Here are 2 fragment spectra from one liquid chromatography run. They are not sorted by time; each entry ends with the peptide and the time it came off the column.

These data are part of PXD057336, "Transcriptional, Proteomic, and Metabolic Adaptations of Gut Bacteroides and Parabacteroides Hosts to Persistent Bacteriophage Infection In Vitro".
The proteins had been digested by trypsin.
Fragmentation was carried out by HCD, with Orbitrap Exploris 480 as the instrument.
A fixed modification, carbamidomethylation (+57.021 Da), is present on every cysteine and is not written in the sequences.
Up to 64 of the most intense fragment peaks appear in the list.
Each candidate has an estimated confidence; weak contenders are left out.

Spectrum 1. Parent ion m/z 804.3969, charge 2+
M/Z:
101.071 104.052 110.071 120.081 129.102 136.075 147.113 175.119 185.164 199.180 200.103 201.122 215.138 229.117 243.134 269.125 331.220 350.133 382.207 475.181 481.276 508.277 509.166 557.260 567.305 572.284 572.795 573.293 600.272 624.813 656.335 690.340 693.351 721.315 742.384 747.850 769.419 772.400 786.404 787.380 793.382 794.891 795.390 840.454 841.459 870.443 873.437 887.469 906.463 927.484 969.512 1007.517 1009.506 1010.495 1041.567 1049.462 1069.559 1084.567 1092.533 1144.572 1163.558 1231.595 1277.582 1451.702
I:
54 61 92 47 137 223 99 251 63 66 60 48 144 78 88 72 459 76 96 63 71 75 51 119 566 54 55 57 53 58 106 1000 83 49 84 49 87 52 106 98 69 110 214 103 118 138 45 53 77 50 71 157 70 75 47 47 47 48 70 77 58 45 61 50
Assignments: 175.119: y1, 331.220: y2, 887.469: y7, 567.305: y9^2, 624.813: y10^2, 690.340: y11^2, 747.850: y12^2, 229.117: b2, 475.181: b4, 721.315: b6, 1049.462: b9, 1277.582: b11, 742.384: y6-NH3, 870.443: y7-NH3, 969.512: y8-NH3, 1231.595: y10-NH3, 201.122: a2, 795.390: prec-H2O^2, 200.103: internal QA, 215.138: internal EL-CO, 243.134: internal EL, 509.166: internal DMDF, 101.071: imm Q, 104.052: imm M, 120.081: imm F
Best candidate: IDMDFVQAELDRR - near certain
tR = 79.7 min

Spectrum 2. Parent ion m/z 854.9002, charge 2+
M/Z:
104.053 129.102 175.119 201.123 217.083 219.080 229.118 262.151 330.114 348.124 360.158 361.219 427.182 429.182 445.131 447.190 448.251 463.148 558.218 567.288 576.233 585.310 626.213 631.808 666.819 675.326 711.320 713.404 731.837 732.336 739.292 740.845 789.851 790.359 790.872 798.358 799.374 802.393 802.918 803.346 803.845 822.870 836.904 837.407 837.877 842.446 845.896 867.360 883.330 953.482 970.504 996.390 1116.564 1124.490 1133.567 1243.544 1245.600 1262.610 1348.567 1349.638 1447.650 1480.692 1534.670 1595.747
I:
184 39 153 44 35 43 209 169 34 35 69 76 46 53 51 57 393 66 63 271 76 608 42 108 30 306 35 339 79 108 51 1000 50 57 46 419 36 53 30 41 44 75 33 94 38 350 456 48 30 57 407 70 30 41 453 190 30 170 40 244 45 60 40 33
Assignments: 175.119: y1, 262.151: y2, 361.219: y3, 448.251: y4, 585.310: y5, 713.404: y6, 842.446: y7, 970.504: y8, 1133.567: y9, 567.288: y9^2, 1262.610: y10, 631.808: y10^2, 1349.638: y11, 675.326: y11^2, 1480.692: y12, 740.845: y12^2, 798.358: y13^2, 229.118: b2, 360.158: b3, 447.190: b4, 576.233: b5, 739.292: b6, 867.360: b7, 996.390: b8, 1124.490: b9, 1447.650: b12, 1534.670: b13, 953.482: y8-NH3, 731.837: y12-H2O^2, 732.336: y12-NH3^2, 789.851: y13-NH3^2, 429.182: b4-H2O, 558.218: b5-H2O, 1243.544: b10-H2O, 201.123: a2, 845.896: prec-H2O^2, 217.083: internal SE, 219.080: internal MS, 330.114: internal MSE-H2O, 348.124: internal MSE, 463.148: internal DMSE, 104.053: imm M, 790.359: y13-NH3^2+i
Best candidate: IDMSEYQEKHSVSR - near certain
tR = 40.2 min